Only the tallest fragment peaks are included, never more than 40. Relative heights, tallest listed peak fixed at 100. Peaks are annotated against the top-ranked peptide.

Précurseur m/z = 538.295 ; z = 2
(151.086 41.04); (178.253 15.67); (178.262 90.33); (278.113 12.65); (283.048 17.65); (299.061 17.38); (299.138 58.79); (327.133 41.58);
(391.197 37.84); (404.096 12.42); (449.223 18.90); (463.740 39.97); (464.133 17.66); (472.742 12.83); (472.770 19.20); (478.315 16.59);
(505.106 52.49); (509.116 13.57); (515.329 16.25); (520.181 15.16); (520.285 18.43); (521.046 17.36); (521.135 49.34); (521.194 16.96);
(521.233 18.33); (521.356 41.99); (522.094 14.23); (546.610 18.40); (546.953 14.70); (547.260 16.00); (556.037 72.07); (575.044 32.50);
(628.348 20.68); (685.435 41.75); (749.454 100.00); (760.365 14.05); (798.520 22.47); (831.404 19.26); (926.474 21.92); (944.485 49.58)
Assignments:
749.454	y7
327.133	b2
760.365	b6
831.404	b7
944.485	b8
472.742	b8++
926.474	b8-H2O
463.740	b8-H2O++
299.138	a2
Possible identities:
- YYTKGFALL | very high, 99%
Molecular formula: C54H78N10O13; Intensity explained: 30%; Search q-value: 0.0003; Source protein: Procollagen-lysine,2-oxoglutarate 5-dioxygenase 2 (PLOD2, O00469); Protein positions: 641-649
Probable co-eluting peptide: NYIGLINRI [z=2] - b2 278.113, b3 391.197, y4 515.329, y6 685.435, y7 798.520

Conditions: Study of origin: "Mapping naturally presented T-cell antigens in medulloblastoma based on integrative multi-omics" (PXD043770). The biological source of the sample is Homo sapiens. Recorded for this sample: material: brain tumor tissue; clinical group: medulloblastoma; extract: HLA class I immunoprecipitation (W6/32). Undigested sample; no protease applied. Spectra from Orbitrap Fusion Lumos, fragmentation method CID.